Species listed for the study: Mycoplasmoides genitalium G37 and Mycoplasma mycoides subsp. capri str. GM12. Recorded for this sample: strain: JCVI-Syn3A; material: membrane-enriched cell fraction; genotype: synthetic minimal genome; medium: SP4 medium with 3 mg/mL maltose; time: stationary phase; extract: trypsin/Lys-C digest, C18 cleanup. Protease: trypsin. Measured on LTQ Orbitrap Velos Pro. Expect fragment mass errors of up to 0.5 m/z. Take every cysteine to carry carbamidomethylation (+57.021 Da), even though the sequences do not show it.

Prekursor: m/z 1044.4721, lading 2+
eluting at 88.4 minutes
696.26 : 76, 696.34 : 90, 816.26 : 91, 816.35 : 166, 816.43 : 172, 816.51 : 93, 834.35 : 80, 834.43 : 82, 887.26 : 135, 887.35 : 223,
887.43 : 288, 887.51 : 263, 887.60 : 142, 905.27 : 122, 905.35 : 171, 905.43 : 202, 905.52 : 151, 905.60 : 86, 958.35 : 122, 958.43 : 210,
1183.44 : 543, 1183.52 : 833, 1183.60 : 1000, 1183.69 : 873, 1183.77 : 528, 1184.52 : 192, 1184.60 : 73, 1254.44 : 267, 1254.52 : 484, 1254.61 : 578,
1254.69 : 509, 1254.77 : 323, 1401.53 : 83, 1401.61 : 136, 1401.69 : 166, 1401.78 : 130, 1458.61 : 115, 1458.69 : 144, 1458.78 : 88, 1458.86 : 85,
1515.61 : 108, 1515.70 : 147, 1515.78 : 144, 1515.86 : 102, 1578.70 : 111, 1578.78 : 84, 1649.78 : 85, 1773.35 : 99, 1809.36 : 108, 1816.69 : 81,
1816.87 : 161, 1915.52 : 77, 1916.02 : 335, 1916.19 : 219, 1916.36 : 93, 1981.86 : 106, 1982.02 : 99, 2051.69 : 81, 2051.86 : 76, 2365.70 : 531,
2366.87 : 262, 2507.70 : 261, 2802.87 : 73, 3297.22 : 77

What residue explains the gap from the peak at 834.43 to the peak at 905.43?
The interval measures 71.00 and matches alanine (A), residue mass 71.04.

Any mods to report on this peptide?
None to report.

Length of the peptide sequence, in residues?
Residues: 19.

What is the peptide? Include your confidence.
TAVGDEGGFAPNFEWAYEK (99%)

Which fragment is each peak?
1183.60 [y9], 1254.61 [y10], 1916.02 [y17], 887.43 [b10-18], 958.43 [y17^2], 905.43 [b10], 816.43 [b9-18], 1401.69 [y11], 1816.87 [y16], 1515.70 [y13], 1458.69 [y12], 1578.70 [b15], 696.34 [y5], 1649.78 [b16], 834.43 [b9]

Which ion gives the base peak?
The peak at m/z 1183.60 belongs to y9, i.e. the last 9 residues (PNFEWAYEK), charge 1+.

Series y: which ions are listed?
y5, y9, y10, y11, y12, y13, y16 and y17.

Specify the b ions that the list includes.
b9, b10, b15 and b16.